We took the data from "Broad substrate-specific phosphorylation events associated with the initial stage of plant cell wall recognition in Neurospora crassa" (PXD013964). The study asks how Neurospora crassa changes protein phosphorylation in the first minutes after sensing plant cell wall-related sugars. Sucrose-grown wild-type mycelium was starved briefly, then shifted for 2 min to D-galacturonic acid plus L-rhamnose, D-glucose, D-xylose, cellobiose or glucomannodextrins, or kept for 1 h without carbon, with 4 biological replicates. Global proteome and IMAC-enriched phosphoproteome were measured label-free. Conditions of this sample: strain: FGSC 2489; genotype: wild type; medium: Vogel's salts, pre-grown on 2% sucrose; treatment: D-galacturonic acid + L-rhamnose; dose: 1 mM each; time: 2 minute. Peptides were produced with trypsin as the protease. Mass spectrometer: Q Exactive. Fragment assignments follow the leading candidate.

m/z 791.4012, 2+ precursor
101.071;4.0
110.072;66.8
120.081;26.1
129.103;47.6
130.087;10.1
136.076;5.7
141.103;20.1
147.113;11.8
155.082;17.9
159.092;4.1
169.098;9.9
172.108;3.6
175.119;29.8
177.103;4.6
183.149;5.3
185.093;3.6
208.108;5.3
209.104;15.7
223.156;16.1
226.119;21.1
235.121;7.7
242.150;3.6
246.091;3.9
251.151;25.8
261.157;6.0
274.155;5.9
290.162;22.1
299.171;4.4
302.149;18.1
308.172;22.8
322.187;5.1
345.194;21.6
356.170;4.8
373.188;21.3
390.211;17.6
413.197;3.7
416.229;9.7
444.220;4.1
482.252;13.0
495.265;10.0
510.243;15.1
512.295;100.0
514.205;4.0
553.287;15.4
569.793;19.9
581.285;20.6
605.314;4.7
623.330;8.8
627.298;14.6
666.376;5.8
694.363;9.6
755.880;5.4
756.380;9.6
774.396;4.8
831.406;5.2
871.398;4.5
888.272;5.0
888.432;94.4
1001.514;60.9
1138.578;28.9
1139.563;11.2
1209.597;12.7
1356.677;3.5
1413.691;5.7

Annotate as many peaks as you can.
imm(H) = 110.07, imm(F) = 120.08, a2 = 141.10, int PG = 155.08, b2 = 169.10, y1 = 175.12, b3-18 = 208.11, int AH = 209.10, int HL-28 = 223.16, b3 = 226.12, int HL = 251.15, int PGF = 302.15, int HLG = 308.17, int AHL = 322.19, a4 = 345.19, int FAH = 356.17, b4 = 373.19, a5 = 416.23, b5 = 444.22, y4-17 = 495.27, int PGFAH = 510.24, y4 = 512.30, a6 = 553.29, y10^2+ = 569.79, b6 = 581.29, y11^2+ = 605.31, int PGFAHL = 623.33, a7 = 666.38, b7 = 694.36, y14^2+ = 755.88, y6-18 = 756.38, y6 = 774.40, y7 = 831.41, y8-17 = 871.40, y8 = 888.43, y9 = 1001.51, y10 = 1138.58, y11 = 1209.60, y12 = 1356.68, y13 = 1413.69

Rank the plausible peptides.
APGFAHLGGFDHLSR
Confidence: almost certain, 99%
Close rivals: none

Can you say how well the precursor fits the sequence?
The computed m/z is 791.3997; the error is therefore +1.9 ppm.

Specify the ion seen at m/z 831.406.
The ion y7 accounts for m/z 831.406: the last 7 residues (GFDHLSR), charge 1+.

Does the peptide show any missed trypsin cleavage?
None.

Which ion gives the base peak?
m/z 512.295 is y4: the last 4 residues (HLSR), charge 1+.